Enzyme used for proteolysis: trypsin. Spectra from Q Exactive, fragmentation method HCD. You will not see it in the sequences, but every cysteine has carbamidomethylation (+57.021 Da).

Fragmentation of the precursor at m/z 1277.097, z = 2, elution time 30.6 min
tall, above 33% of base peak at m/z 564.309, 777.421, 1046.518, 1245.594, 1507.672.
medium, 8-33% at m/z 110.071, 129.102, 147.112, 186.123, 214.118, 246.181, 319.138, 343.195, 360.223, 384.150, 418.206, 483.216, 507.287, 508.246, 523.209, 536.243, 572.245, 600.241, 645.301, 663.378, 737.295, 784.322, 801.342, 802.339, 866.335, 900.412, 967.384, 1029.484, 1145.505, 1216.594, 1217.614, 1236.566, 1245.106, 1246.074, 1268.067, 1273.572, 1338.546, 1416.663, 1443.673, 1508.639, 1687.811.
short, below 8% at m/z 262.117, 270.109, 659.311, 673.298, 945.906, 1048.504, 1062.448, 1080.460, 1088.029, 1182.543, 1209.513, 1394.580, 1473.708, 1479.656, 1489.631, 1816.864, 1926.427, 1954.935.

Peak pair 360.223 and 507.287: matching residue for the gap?
They sit 147.064 apart, and that matches phenylalanine (F) (residue mass 147.068).

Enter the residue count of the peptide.
Length: 23 residues.

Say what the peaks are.
147.112: y1 +K
246.181: y2 +V
360.223: y3 +N
507.287: y4 +F
564.309: y5 +G
663.378: y6 +V
777.421: y7 +N
1046.518: y10 +PGD
1473.708: y14
1816.864: y17 +ETL
600.241: b5
737.295: b6 +H
866.335: b7 +E
967.384: b8 +T
1080.460: b9 +L
1209.513: b10 +E
1394.580: b12 +QG
1507.672: b13 +L
945.906: b17^2
129.102: y1-H2O
343.195: y3-NH3
1029.484: y10-NH3
536.243: b5-CH4SO
673.298: b6-CH4SO
802.339: b7-CH4SO
1062.448: b9-H2O
1273.572: b11-CH4SO
1443.673: b13-CH4SO
1145.505: b21-H2O^2
572.245: a5
1268.067: precursor-H2O^2
186.123: int(NV-CO)
214.118: int(NV)
262.117: int(FN)
270.109: int(PGD)
319.138: int(GFN)
384.150: int(PGDN)
418.206: int(NVGF)
483.216: int(PGDNV)
110.071: immonium H

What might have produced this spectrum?
SVEM[Oxidation]HHETLEQGLPGDNVGFNVK
Match confidence: confident

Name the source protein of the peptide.
Translation elongation factor 1-alpha (A9QGY8), residues 190 to 212 (other genes whose proteins hold it: 1).

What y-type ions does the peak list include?
y1, y2, y3, y4, y5, y6, y7, y10, y14 and y17.

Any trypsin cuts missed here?
Count: 0.

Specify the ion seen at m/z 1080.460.
Ion b9 is the peak at m/z 1080.460: the first 9 residues (SVEMHHETL), charge 1+.